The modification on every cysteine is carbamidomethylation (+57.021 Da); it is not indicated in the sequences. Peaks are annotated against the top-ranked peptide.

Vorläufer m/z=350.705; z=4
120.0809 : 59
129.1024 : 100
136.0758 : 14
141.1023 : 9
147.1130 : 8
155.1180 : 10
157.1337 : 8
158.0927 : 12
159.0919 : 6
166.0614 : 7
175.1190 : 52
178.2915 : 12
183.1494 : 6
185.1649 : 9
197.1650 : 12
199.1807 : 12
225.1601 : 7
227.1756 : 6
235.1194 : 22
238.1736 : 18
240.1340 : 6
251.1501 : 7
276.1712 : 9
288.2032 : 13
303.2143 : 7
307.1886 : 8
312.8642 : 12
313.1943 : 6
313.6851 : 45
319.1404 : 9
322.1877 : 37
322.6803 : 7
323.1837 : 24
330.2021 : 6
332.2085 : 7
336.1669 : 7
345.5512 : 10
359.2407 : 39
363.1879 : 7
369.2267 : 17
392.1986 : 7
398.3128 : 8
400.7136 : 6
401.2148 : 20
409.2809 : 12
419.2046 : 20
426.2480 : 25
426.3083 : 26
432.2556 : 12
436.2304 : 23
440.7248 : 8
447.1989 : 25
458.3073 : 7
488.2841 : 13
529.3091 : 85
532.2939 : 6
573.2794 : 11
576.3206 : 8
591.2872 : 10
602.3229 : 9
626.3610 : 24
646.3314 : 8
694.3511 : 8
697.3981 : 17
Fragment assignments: y1 +R = 175.1190, y2 +F = 322.1877, y3 +N = 436.2304, y6^2 +HNI = 400.7136, b2 +FK = 276.1712, b6^2 = 369.2267, b7^2 +N = 426.2480, y1-NH3 = 158.0927, y3-NH3 = 419.2046, y5-NH3 = 646.3314, y6-NH3^2 = 392.1986, y7-NH3^2 = 440.7248, Imm-F = 120.0809
Sequence: FKKVPHNINFR
P(correct): 99%
Molecular formula: C66H102N20O14; Theoretical neutral mass: 1398.7884 Da; Intensity explained: 26%; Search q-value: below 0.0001; Protein: Cleavage and polyadenylation specificity factor subunit 1 (Cpsf1, Q9EPU4); Location: 890-900

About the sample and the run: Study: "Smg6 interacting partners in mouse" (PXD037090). The material is from Mus musculus. Protein cleavage by trypsin. The fragmentation method was HCD, and the measurements were made on LTQ Orbitrap Elite.